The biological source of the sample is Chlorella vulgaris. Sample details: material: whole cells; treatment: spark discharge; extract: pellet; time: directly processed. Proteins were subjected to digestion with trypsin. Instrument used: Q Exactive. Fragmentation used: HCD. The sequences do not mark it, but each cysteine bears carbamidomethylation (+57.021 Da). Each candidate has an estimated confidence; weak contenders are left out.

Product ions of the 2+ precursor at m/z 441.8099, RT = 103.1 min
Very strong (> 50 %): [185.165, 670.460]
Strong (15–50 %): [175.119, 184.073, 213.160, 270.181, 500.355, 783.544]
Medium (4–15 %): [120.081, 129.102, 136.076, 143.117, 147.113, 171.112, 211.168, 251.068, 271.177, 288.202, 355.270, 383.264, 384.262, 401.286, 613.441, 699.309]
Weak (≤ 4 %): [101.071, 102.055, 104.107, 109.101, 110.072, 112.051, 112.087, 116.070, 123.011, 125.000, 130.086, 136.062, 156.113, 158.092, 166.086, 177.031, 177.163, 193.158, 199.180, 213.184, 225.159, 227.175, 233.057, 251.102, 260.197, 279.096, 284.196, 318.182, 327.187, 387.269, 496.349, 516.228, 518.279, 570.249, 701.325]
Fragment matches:
y1 175.119
y2 288.202
y3 401.286
y4 500.355
y5 613.441
y6 670.460
y7 783.544
b2 213.160
b3 270.181
b4 383.264
y1-NH3 158.092
y2-NH3 271.177
y3-NH3 384.262
a2 185.165
a4 355.270
internal-LG-CO 143.117
internal-LG 171.112
internal-IL-CO 199.180
internal-IL 227.175
internal-LGL 284.196
R-NH3 immonium 112.087
Possible sequences: {"VLGLVILR": "confident, 99%"}
Formula: C42H79N11O9
Calculated monoisotopic mass: 881.6062 Da
Precursor error: -1.1 ppm
Bond coverage: 7 of 7
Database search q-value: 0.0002
Source protein: Sm protein B (D9Q98_002004, A0A9D4Z0B7)
Protein's organism: Chlorella vulgaris
Neutral mass: 881.605 Da